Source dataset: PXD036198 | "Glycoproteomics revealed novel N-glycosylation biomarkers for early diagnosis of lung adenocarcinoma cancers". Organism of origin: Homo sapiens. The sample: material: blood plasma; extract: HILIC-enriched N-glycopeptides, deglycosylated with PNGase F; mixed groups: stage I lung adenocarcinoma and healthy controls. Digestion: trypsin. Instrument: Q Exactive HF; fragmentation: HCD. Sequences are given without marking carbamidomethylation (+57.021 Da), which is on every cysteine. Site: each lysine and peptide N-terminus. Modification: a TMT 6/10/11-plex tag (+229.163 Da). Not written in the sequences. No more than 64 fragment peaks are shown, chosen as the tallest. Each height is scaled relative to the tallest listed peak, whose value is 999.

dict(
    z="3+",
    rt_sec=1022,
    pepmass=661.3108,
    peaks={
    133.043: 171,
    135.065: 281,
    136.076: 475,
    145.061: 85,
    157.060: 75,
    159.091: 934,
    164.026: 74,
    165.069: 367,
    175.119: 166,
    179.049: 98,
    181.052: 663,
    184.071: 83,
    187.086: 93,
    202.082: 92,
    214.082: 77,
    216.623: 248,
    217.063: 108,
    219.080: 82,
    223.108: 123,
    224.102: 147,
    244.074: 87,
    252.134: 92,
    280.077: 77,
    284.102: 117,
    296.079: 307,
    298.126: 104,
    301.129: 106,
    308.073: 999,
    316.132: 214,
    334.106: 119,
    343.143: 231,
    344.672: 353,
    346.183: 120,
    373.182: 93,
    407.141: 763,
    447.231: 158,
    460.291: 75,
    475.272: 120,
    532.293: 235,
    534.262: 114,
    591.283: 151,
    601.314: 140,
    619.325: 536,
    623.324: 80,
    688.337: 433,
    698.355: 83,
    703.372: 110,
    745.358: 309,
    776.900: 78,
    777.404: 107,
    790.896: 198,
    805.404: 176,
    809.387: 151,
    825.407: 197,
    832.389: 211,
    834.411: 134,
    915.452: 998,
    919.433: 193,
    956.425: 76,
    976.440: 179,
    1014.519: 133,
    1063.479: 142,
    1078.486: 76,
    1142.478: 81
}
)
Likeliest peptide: SSAGSWNSGSSGPGSTGNR
Reliability: confident, 99%
Elemental formula: C76[13C]4H125N26[15N]O32; Bond coverage: 14 of 18
Labelled peaks: immonium W at 159.091 | y1 at 175.119 | y7(2+) at 344.672 | y3 at 346.183 | y8(2+) at 373.182 | y4 at 447.231 | b3 at 475.272 | b4 at 532.293 | y5 at 534.262 | y6 at 591.283 | b5-H2O at 601.314 | b5 at 619.325 | y7 at 688.337 | y8 at 745.358 | a6 at 777.404 | b6 at 805.404 | y9 at 832.389 | y11 at 976.440 | y12 at 1063.479